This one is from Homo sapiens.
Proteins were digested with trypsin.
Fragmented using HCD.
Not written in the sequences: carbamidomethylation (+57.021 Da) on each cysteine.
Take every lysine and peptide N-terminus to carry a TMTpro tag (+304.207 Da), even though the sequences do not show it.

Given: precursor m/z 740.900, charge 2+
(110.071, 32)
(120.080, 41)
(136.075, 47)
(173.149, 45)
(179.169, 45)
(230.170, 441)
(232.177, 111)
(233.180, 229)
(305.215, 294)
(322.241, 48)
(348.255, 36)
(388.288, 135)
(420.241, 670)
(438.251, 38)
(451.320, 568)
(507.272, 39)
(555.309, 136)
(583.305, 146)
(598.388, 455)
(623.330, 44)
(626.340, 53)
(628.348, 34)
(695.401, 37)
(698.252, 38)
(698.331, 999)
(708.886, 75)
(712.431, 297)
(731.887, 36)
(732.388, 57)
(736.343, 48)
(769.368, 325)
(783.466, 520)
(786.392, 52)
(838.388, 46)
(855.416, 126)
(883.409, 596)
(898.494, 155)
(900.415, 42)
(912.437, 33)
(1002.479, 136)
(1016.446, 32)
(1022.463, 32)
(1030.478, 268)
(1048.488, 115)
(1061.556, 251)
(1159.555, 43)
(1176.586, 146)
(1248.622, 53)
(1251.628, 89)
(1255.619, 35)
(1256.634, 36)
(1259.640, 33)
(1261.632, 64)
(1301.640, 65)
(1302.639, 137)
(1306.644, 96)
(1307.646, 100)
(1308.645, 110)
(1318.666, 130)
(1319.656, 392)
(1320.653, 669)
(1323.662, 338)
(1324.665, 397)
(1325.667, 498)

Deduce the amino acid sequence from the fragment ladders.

A neutral mass of 1479.785 Da follows from the precursor at m/z 740.900 with charge 2+.

y ladder, read from the C-terminal end, beginning with water plus a proton (19.018):
y1 451.320: +432.302 = K(+304.21)
y2 598.388: +147.068 = F
y3 712.431: +114.043 = N
y4 783.466: +71.035 = A
y5 898.494: +115.028 = D
y6 1061.556: +163.062 = Y
From the last y ion up to MH+: 419.24 = D with the terminal +304.21

In the b series, reading runs from the N-terminus and begins at a proton (1.007):
b1 420.241: +419.234 = D with the terminal +304.21
b2 583.305: +163.064 = Y
b3 698.331: +115.026 = D
b4 769.368: +71.037 = A
b5 883.409: +114.041 = N
b6 1030.478: +147.069 = F
What is left from the last b ion to MH+ less water: 432.30 = K(+304.21)

Answer: the peptide is DYDANFK, with calculated mass 1479.785 Da.

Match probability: 99%
Fragment assignments:
120.080,F immonium
136.075,Y immonium
305.215,tag ion
420.241,b1
451.320,y1
555.309,a2
583.305,b2
598.388,y2
695.401,y3-NH3
698.331,b3
712.431,y3
731.887,parent-H2O^2
732.388,parent-NH3^2
769.368,b4
783.466,y4
855.416,a5
883.409,b5
898.494,y5
1002.479,a6
1030.478,b6
1061.556,y6